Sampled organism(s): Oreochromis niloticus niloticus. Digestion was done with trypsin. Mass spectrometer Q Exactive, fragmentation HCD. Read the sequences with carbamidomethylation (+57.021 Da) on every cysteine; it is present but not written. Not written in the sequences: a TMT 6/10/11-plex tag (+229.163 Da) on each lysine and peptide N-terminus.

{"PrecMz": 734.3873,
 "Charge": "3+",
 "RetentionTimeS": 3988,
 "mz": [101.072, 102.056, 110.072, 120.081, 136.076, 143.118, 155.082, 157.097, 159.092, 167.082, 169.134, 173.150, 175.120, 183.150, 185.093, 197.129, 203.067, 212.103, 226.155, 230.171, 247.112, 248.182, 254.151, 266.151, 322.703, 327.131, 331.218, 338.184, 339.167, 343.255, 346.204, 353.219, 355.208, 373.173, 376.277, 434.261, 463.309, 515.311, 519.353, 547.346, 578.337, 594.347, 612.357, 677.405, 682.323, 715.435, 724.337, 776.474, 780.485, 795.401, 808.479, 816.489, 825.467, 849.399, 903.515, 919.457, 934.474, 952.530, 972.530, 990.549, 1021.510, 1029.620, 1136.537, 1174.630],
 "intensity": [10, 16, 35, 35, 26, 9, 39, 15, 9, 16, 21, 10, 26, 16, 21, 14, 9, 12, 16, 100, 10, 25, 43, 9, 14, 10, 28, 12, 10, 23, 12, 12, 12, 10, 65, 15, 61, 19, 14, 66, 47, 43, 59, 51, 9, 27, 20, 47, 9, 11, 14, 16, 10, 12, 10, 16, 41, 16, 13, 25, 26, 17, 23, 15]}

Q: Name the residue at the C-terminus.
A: Arginine (R)

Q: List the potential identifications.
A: TPPSPVSGLDSPLSNSFNR (prob. 0.99)

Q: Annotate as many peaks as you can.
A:
120.08,F immonium
175.12,y1+
230.17,cleaved tag
331.22,b1+
373.17,int. SGLD
594.35,b4-H2O+
612.36,b4+
724.34,y6+
780.49,a6+
795.40,y15++
808.48,b6+
934.47,y8+
952.53,b8+
1021.51,y9+
1136.54,y10+

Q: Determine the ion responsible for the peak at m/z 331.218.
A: m/z 331.218, ion b1+, the first residue (T), charge 1+.

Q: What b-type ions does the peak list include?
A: b1, b4, b6 and b8.

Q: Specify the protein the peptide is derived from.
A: Nucleoporin 210 (NUP210, A0A669D7F8), residues 1846 to 1864.